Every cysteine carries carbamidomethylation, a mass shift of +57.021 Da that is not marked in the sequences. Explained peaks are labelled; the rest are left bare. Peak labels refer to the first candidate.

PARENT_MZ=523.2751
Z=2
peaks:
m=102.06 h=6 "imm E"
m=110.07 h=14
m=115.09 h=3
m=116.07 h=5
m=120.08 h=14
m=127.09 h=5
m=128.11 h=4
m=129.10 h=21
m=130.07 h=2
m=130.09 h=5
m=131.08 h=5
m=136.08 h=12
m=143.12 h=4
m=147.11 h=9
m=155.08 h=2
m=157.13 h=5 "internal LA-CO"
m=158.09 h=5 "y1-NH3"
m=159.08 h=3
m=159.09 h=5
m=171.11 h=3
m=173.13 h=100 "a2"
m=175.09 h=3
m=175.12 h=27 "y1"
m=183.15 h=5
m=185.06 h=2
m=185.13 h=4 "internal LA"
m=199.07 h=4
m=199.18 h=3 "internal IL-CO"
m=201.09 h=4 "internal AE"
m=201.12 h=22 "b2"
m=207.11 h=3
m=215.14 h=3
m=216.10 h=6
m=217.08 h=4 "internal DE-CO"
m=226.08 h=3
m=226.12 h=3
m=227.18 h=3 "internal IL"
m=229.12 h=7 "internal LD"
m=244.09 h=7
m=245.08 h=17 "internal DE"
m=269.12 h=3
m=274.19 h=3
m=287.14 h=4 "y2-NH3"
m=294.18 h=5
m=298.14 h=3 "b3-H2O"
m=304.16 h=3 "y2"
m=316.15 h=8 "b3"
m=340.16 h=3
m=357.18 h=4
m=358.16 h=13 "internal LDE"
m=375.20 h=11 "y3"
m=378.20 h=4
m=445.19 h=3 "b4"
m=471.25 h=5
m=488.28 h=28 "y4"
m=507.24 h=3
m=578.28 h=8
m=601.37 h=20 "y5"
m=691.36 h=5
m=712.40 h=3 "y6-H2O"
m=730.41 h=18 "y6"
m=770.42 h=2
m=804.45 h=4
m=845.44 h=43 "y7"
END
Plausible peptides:
1. SLDEILAER (confidence 0.90)
Chemical formula: C44H76N12O17
Calculated monoisotopic mass: 1044.5451 Da
Intensity explained: 64%
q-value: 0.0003
Protein match: RRM domain-containing protein (NCU07421, Q7S1F3)
Protein positions: 9-17
Species: Neurospora crassa
Measured neutral mass: 1044.536 Da

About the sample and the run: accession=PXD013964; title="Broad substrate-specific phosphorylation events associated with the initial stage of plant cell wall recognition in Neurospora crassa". Sampled organism(s): Neurospora crassa. Sample details: strain: FGSC 2489; genotype: wild type; medium: Vogel's salts, pre-grown on 2% sucrose; treatment: D-galacturonic acid + L-rhamnose; dose: 1 mM each; time: 2 minute. The proteins were cleaved with trypsin. Measured on Q Exactive.